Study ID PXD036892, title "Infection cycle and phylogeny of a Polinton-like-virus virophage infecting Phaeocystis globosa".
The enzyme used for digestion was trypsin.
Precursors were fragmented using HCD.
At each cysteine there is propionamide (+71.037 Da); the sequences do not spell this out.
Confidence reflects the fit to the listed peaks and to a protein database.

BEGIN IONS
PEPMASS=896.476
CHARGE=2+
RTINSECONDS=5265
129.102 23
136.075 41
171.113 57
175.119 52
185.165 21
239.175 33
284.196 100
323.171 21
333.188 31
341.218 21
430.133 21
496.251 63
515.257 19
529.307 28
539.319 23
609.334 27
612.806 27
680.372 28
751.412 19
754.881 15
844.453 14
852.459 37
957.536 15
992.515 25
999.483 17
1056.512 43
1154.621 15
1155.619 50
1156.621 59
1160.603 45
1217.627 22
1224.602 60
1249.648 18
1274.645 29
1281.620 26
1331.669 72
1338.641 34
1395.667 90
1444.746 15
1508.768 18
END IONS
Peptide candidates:
- VAILGGGPAGM(ox)TAAIYSAR, very strong, 99%
Modified residues: oxidation on M11; Elemental formula: C78H130N22O24S; Share of listed intensity explained: 73%; Backbone bonds with an ion: 15 of 18; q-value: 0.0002; Neutral mass: 1790.937 Da; Stretches of unproven order: V1-A2, P8-A9, S17-A18
Fragment annotation:
ion	m/z
Imm-Y	136.075
b2	171.113
y1	175.119
b3	284.196
y3	333.188
int. ILGG	341.218
y4	496.251
y5	609.334
y12^2	612.806
y6	680.372
y7	751.412
y16^2	754.881
y8	852.459
y10-64	992.515
y9	999.483
y10	1056.512
y12-64	1160.603
y13-64	1217.627
y12	1224.602
y14-64	1274.645
y13	1281.620
y15-64	1331.669
y14	1338.641
y15	1395.667
y16-64	1444.746